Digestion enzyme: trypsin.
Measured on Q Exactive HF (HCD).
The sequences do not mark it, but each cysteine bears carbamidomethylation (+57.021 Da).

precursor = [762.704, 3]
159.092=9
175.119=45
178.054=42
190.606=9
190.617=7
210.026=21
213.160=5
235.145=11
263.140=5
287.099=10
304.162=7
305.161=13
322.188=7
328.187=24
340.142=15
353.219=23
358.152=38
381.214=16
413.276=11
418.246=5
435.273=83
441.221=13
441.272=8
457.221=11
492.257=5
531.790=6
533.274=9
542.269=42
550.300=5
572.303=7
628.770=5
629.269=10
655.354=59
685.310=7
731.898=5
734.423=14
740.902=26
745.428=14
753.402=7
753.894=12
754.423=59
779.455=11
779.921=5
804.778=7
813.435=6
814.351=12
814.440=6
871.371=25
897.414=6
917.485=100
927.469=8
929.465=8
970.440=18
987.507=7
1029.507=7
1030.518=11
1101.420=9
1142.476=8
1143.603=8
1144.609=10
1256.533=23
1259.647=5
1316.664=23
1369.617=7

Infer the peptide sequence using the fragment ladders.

Given a precursor m/z of 762.704 and a charge of 3+, the neutral mass equals 2285.090 Da.

Here is the y series, read from the C-terminus and starting from water plus a proton (19.018):
y1 175.119: +156.101 = R
y2 304.162: +129.043 = E
y3 441.221: +137.059 = H
y4 542.269: +101.048 = T
y5 655.354: +113.085 = L/I
y6 754.423: +99.069 = V
y7 917.485: +163.062 = Y
y9 1144.609: +227.124 = a mass that would fit A + R, or L/I + N, or Q + V
y10 1259.647: +115.038 = D
y11 1316.664: +57.017 = G
Between the last y ion and the whole peptide (MH+): 969.43 = an unread stretch

b fragments, read from the N-terminus, starting with one proton (1.007):
b 358.152: +357.145 = an unread stretch
b 457.221: +99.069 = V
b 629.269: +172.048 = a mass that would fit D + G
b 814.351: +185.082 = a mass that would fit A + N, or G + Q
b 871.371: +57.020 = G
b 970.440: +99.069 = V
b 1256.533: +286.093 = an unread stretch
b 1369.617: +113.084 = L/I

From b 1256.533, y 1144.609 and the neutral mass: 114.04 = N

Combined: (357.145 Da)V(172.048 Da)(185.082 Da)GVGDNLYVLTHER. These steps give only the mass of each gap. Read L as L or I.

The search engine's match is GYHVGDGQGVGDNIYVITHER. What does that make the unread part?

Gap 357.145 -> GYH (357.144)
Gap 172.048 -> GD (172.048)
Gap 185.082 -> GQ (185.080)
Peptide mass: 2285.083 Da (calculated).

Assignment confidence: confident
What each peak is:
m/z 917.485: y7
m/z 754.423: y6
m/z 655.354: y5
m/z 175.119: y1
m/z 542.269: y4
m/z 358.152: b3
m/z 871.371: b9
m/z 1256.533: b13
m/z 1316.664: y11
m/z 970.440: b10
m/z 340.142: b3-18
m/z 441.221: y3
m/z 814.351: b8
m/z 457.221: b4
m/z 235.145: internal-YV-28
m/z 1144.609: y9
m/z 629.269: b6
m/z 287.099: internal-GDN
m/z 685.310: b14^2+
m/z 304.162: y2
m/z 1369.617: b14
m/z 213.160: internal-VI
m/z 263.140: internal-YV
m/z 628.770: b13^2+
m/z 1259.647: y10